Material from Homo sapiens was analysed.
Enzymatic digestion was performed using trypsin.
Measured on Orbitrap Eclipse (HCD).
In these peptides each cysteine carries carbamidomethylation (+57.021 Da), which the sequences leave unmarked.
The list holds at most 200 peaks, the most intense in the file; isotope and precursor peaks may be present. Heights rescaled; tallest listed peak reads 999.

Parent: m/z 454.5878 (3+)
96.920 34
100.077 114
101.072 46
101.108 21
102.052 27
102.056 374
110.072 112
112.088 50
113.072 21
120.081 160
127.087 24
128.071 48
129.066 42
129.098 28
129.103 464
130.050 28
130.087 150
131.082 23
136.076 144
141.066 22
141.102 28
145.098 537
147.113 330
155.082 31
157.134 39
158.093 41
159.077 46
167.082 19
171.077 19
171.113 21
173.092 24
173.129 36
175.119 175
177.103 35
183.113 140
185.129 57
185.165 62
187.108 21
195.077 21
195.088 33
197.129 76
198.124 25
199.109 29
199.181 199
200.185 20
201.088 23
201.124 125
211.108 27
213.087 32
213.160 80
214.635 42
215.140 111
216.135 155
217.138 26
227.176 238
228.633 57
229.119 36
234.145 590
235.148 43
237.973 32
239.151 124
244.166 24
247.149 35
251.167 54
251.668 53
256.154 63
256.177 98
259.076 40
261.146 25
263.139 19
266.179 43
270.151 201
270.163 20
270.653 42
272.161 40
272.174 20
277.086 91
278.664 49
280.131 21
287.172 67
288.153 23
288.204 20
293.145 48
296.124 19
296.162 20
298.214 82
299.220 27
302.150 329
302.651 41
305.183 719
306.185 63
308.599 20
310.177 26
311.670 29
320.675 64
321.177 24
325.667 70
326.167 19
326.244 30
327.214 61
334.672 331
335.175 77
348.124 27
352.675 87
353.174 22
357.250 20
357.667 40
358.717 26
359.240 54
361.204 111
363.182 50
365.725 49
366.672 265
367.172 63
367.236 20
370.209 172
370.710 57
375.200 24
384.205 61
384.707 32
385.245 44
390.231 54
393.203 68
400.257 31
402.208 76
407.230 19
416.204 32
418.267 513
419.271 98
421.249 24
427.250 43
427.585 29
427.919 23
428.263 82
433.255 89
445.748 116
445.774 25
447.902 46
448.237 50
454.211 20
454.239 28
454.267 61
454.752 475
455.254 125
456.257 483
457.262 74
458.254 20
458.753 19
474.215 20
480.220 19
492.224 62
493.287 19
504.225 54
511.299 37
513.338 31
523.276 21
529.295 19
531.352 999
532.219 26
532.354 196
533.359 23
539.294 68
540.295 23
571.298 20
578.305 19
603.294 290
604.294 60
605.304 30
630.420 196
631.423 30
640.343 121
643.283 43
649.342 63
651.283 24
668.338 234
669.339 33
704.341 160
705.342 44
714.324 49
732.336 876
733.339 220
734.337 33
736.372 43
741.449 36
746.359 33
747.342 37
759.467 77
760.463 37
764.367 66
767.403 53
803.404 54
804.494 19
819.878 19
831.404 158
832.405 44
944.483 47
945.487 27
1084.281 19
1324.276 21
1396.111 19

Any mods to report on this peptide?
Yes, modified as follows: oxidation on M5.

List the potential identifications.
VRAEM(+15.99)EVLLASK (prob. 99%)

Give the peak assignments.
101.108 (imm(K)), 102.056 (imm(E)), 112.088 (imm(R-NH3)), 120.081 (b2-NH3^2), 129.103 (y1-H2O), 130.087 (y1-NH3), 131.082 (internal-AS-CO), 141.066 (internal-AS-H2O), 147.113 (y1), 157.134 (internal-LA-CO), 159.077 (internal-AS), 173.092 (internal-AE-CO), 185.129 (internal-LA), 185.165 (internal-VL-CO), 199.181 (internal-LL-CO), 200.185 (internal-LL-CO M+1), 201.088 (internal-AE), 201.124 (y4-NH3^2), 211.108 (internal-EV-H2O), 213.160 (internal-VL), 216.135 (y2-H2O), 217.138 (y2-H2O M+1), 227.176 (internal-LL), 228.633 (b4^2), 229.119 (internal-EV), 234.145 (y2), 235.148 (y2 M+1), 239.151 (b2-NH3), 256.177 (b2), 259.076 (internal-EM(+15.99)-H2O), 266.179 (y5^2), 272.161 (internal-LAS), 277.086 (internal-EM(+15.99)), 287.172 (y3-H2O), 288.153 (y3-NH3), 293.145 (b5-H2O^2), 298.214 (internal-LLA), 299.220 (internal-LLA M+1), 302.150 (b5^2), 302.651 (b5^2 M+1), 305.183 (y3), 306.185 (y3 M+1), 326.244 (internal-VLL), 327.214 (b3), 348.124 (internal-AEM(+15.99)), 357.667 (b6-H2O^2), 366.672 (b6^2), 367.172 (b6^2 M+1), 385.245 (internal-LLAS), 400.257 (y4-H2O), 416.204 (b7^2), 418.267 (y4), 419.271 (y4 M+1), 428.263 (a4), 433.255 (p-CH4SO^3), 456.257 (b4), 457.262 (b4 M+1), 504.225 (internal-RAEM(+15.99)), 513.338 (y5-H2O), 529.295 (b9^2), 531.352 (y5), 532.354 (y5 M+1), 533.359 (y5 M+2), 539.294 (b5-CH4SO), 540.295 (b5-CH4SO M+1), 603.294 (b5), 604.294 (b5 M+1), 630.420 (y6), 631.423 (y6 M+1), 668.338 (b6-CH4SO), 669.339 (b6-CH4SO M+1), 704.341 (a6), 705.342 (a6 M+1), 714.324 (b6-H2O), 732.336 (b6), 733.339 (b6 M+1), 734.337 (b6 M+2), 741.449 (y7-H2O), 759.467 (y7), 767.403 (b7-CH4SO), 803.404 (a7), 831.404 (b7), 832.405 (b7 M+1), 944.483 (b8), 945.487 (b8 M+1)